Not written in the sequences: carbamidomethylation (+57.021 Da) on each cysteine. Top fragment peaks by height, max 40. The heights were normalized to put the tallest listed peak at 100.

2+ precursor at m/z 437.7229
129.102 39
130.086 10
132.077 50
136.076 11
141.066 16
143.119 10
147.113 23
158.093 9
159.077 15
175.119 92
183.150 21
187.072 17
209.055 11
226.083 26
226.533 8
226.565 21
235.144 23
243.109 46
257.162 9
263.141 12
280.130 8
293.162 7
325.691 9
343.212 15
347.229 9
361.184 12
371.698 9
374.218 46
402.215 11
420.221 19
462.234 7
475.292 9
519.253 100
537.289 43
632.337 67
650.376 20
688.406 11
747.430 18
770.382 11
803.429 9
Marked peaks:
| m/z | ion |
|---|---|
| 141.066 | int. GT-H2O |
| 158.093 | y1-NH3 |
| 159.077 | int. GT |
| 175.119 | y1 |
| 187.072 | int. GE |
| 226.083 | b2-NH3 |
| 243.109 | b2 |
| 361.184 | y3 |
| 371.698 | y7-H2O^2 |
| 462.234 | y4 |
| 519.253 | y5 |
| 632.337 | y6 |
Candidate: NQIGTGER
Assignment confidence: 0.99
Not ruled out: none in contention
Formula: C34H59N13O14
Monoisotopic mass: 873.4304 Da
Mass error: +0.9 ppm
Intensity explained: 46%
Cleavages seen: 5 of 7
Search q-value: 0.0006
Source protein: Peptide chain release factor 1 (prfA, H9UBJ6)
Measured neutral mass: 873.431 Da

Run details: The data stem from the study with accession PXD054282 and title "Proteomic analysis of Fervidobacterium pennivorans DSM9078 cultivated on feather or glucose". In terms of species, the sample is from Fervidobacterium pennivorans DSM 9078. The sample: strain: DSM 9078; genome: CP003260. Protease used: trypsin. Spectra were acquired on Orbitrap Exploris 480.